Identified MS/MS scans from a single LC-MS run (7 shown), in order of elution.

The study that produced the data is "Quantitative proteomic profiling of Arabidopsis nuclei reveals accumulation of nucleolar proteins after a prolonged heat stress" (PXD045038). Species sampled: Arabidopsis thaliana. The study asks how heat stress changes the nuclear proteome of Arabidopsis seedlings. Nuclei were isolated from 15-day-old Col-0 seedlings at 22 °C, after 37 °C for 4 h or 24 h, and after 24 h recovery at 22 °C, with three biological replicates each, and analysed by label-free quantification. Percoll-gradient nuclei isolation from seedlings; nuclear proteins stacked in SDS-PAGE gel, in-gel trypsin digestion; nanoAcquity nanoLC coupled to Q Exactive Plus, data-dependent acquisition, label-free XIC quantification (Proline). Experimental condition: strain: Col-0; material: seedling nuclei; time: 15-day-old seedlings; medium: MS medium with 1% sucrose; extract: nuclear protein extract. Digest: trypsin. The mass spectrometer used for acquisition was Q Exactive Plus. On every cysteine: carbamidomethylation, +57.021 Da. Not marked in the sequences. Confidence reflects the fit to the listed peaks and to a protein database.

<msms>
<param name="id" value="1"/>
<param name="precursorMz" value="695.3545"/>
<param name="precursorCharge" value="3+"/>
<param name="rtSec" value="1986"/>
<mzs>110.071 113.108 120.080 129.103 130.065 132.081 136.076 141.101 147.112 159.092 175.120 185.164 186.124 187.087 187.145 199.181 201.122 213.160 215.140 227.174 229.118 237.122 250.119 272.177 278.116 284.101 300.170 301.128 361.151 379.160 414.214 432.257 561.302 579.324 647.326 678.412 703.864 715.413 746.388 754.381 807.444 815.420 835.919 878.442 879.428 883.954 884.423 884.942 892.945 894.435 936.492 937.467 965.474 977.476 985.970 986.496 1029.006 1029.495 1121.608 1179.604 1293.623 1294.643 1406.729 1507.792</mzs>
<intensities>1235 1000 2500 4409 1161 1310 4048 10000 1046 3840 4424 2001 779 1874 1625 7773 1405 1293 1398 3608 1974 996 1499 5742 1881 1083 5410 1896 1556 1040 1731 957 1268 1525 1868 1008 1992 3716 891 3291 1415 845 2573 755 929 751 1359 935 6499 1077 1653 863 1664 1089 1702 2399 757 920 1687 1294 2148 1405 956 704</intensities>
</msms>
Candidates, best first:
* IWNYTLGDGKEEVFKER	confident
Annotated peaks: 175.120 -> y1, 432.257 -> y3, 579.324 -> y4, 807.444 -> y6, 936.492 -> y7, 1121.608 -> y9, 561.302 -> y9++, 1293.623 -> y11, 647.326 -> y11++, 1406.729 -> y12, 703.864 -> y12++, 1507.792 -> y13, 754.381 -> y13++, 835.919 -> y14++, 892.945 -> y15++, 985.970 -> y16++, 300.170 -> b2, 414.214 -> b3, 883.954 -> y15-H2O++, 884.423 -> y15-NH3++, 977.476 -> y16-NH3++, 272.177 -> a2, 186.124 -> internal-GK, 187.145 -> internal-TL-CO, 201.122 -> internal-EV-CO, 215.140 -> internal-TL, 229.118 -> internal-EV, 250.119 -> internal-NY-CO, 278.116 -> internal-NY, 301.128 -> internal-WN, 361.151 -> internal-NYT-H2O, 379.160 -> internal-NYT, 120.080 -> immonium F, 136.076 -> immonium Y, 159.092 -> immonium W

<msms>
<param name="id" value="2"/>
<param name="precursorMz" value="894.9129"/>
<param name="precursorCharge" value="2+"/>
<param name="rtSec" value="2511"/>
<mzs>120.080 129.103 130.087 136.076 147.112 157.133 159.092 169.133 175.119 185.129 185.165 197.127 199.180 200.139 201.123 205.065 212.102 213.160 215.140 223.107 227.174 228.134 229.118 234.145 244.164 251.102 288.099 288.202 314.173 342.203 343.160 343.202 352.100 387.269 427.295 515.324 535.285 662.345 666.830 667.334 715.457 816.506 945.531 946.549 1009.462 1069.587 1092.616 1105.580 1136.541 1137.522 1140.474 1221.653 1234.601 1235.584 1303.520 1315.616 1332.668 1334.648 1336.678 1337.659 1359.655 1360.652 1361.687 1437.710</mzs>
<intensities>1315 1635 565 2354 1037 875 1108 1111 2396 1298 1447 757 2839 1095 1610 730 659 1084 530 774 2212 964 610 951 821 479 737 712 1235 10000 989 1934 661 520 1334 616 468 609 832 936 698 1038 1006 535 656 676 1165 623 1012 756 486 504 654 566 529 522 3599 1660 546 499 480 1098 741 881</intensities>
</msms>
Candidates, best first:
* M[Oxidation]GM[Oxidation]TDEFETSLQVLR	confident
Annotated peaks: 175.119 -> y1, 288.202 -> y2, 387.269 -> y3, 515.324 -> y4, 715.457 -> y6, 816.506 -> y7, 945.531 -> y8, 1092.616 -> y9, 1221.653 -> y10, 1336.678 -> y11, 1437.710 -> y12, 205.065 -> b2, 352.100 -> b3, 120.080 -> immonium F
Probable second peptide in the scan: LIDIPVSNCLNSNISK, charge 2, m/z 893.98; its peaks: 147.112 -> y1, 227.174 -> b2, 234.145 -> y2, 342.203 -> b3, 662.345 -> y6, 1136.541 -> y10, 1332.668 -> y12

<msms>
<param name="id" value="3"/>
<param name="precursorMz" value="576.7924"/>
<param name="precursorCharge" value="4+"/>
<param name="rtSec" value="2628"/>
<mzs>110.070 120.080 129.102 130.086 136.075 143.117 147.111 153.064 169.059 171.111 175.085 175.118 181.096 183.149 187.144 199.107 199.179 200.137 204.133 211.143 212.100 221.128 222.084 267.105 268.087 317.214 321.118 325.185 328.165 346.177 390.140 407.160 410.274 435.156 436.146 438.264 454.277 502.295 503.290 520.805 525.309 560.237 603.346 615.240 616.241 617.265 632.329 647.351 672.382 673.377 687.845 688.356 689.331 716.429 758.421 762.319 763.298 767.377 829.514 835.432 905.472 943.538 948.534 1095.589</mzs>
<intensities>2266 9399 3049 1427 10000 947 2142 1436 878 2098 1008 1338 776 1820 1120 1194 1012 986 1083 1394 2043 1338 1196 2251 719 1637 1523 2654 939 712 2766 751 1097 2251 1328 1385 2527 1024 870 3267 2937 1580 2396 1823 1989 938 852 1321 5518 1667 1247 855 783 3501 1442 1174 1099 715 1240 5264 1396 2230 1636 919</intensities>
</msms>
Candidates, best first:
* DKNMQVTIAFNHFGEGLVQR	probable
Annotated peaks: 175.118 -> y1, 758.421 -> y7, 905.472 -> y8, 687.845 -> y12++, 617.265 -> b5, 835.432 -> y15-H2O++, 110.070 -> immonium H, 120.080 -> immonium F
Probable second peptide in the scan: LPNILTGLQGK, charge 2, m/z 577.35; its peaks: 147.111 -> y1, 204.133 -> y2, 211.143 -> b2, 325.185 -> b3, 502.295 -> y5, 603.346 -> y6, 716.429 -> y7, 829.514 -> y8

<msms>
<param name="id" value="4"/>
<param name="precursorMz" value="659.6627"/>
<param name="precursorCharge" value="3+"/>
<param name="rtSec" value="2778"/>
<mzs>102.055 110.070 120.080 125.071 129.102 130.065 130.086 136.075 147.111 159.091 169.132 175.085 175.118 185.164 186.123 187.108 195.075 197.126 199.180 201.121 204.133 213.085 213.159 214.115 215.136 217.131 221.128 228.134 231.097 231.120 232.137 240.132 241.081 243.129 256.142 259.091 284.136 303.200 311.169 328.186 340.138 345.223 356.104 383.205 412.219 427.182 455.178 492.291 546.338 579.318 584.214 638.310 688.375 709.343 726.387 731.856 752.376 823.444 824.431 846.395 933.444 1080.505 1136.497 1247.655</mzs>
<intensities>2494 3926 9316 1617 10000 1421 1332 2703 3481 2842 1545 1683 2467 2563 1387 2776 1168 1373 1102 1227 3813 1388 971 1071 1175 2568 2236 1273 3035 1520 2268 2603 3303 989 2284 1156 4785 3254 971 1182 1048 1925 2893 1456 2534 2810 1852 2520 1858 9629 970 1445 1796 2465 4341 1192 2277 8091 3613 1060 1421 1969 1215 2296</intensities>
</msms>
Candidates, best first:
* EEDVEKPVNNPFSFLGR	confident
Annotated peaks: 175.118 -> y1, 232.137 -> y2, 345.223 -> y3, 492.291 -> y4, 579.318 -> y5, 726.387 -> y6, 823.444 -> y7, 1247.655 -> y11, 688.375 -> y12++, 259.091 -> b2, 241.081 -> b2-H2O, 356.104 -> b3-H2O, 455.178 -> b4-H2O, 584.214 -> b5-H2O, 102.055 -> a1, 231.097 -> a2, 311.169 -> internal-PVN, 120.080 -> immonium F

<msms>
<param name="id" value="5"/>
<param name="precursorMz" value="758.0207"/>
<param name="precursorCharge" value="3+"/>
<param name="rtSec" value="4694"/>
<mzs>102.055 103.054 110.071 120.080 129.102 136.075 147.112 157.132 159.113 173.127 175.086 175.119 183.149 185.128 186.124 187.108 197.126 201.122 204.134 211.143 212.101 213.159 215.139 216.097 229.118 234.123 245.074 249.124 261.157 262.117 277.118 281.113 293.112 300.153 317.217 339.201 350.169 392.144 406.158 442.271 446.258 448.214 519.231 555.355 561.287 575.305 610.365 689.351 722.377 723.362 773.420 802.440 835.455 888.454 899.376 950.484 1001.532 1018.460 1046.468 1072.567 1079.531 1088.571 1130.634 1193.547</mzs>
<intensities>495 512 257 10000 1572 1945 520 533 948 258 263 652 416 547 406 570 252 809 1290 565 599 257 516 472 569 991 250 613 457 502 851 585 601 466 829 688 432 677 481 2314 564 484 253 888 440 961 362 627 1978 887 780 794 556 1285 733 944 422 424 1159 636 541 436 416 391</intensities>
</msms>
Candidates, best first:
* IQEHFEDFFEDLFEELGK	confident
Annotated peaks: 147.112 -> y1, 204.134 -> y2, 317.217 -> y3, 159.113 -> y3++, 446.258 -> y4, 575.305 -> y5, 722.377 -> y6, 835.455 -> y7, 950.484 -> y8, 1079.531 -> y9, 899.376 -> b7, 1046.468 -> b8, 1193.547 -> b9, 129.102 -> y1-H2O, 186.124 -> y2-H2O, 187.108 -> y2-NH3, 1018.460 -> a8, 201.122 -> internal-DL-CO, 229.118 -> internal-DL, 249.124 -> internal-FE-CO, 261.157 -> internal-LF, 277.118 -> internal-FE, 300.153 -> internal-ELG, 392.144 -> internal-FED, 406.158 -> internal-FEE, 102.055 -> immonium E, 110.071 -> immonium H, 120.080 -> immonium F

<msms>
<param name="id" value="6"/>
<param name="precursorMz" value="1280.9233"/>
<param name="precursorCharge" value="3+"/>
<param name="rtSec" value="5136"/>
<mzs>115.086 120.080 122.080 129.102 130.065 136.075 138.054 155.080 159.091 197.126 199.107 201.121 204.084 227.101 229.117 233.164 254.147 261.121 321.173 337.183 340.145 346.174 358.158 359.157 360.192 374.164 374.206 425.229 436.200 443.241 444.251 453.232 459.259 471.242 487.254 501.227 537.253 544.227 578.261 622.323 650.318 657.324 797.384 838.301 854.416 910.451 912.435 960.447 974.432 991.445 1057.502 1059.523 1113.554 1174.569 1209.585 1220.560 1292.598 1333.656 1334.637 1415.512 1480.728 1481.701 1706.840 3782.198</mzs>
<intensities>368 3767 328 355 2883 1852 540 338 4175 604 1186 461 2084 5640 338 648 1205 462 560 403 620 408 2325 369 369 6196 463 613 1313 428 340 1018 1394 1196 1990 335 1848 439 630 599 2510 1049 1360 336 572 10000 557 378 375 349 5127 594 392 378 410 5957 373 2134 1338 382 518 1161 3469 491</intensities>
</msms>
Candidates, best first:
* ELDIWYNGPGYGEYSWGFPEFIYFPYLTDSSK	probable
Annotated peaks: 321.173 -> y3, 436.200 -> y4, 537.253 -> y5, 650.318 -> y6, 910.451 -> y8, 1057.502 -> y9, 1220.560 -> y10, 1333.656 -> y11, 1480.728 -> y12, 1706.840 -> y14, 358.158 -> b3, 471.242 -> b4, 657.324 -> b5, 991.445 -> b8, 129.102 -> y1-H2O, 340.145 -> b3-H2O, 453.232 -> b4-H2O, 974.432 -> b8-NH3, 155.080 -> internal-GP, 199.107 -> internal-PE-CO, 201.121 -> internal-LD-CO, 227.101 -> internal-PE, 229.117 -> internal-LD, 261.121 -> internal-PY, 374.206 -> internal-PYL, 487.254 -> internal-PEFI, 578.261 -> internal-DIWY, 797.384 -> internal-PEFIYF, 120.080 -> immonium F, 136.075 -> immonium Y, 159.091 -> immonium W

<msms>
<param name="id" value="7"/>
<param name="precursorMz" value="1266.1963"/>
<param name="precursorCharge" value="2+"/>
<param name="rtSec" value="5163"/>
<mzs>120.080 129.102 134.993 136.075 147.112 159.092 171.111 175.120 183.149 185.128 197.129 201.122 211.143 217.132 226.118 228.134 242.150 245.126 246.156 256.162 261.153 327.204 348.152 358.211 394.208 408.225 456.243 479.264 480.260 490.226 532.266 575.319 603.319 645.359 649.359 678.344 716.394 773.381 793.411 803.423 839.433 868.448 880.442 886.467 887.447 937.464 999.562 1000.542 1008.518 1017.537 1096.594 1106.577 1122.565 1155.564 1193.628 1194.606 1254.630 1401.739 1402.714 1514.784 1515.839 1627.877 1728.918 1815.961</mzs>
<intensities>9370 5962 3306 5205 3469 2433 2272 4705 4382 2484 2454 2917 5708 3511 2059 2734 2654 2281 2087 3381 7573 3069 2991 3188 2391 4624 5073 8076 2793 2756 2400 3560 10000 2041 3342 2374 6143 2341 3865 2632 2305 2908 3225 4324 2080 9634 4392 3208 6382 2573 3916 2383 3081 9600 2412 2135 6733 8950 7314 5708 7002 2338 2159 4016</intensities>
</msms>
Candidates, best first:
* AALAEFISTLIFVFAGSGSGIAFNK	probable
Annotated peaks: 147.112 -> y1, 261.153 -> y2, 408.225 -> y3, 479.264 -> y4, 649.359 -> y6, 793.411 -> y8, 880.442 -> y9, 937.464 -> y10, 1008.518 -> y11, 1155.564 -> y12, 1254.630 -> y13, 1401.739 -> y14, 1514.784 -> y15, 1627.877 -> y16, 1728.918 -> y17, 1815.961 -> y18, 256.162 -> b3, 327.204 -> b4, 456.243 -> b5, 603.319 -> b6, 716.394 -> b7, 803.423 -> b8, 1017.537 -> b10, 129.102 -> y1-H2O, 575.319 -> y5-NH3, 886.467 -> b9-H2O, 999.562 -> b10-H2O, 171.111 -> internal-GI, 185.128 -> internal-AL, 201.122 -> internal-IS, 242.150 -> internal-GIA, 348.152 -> internal-AEF, 394.208 -> internal-FVF, 120.080 -> immonium F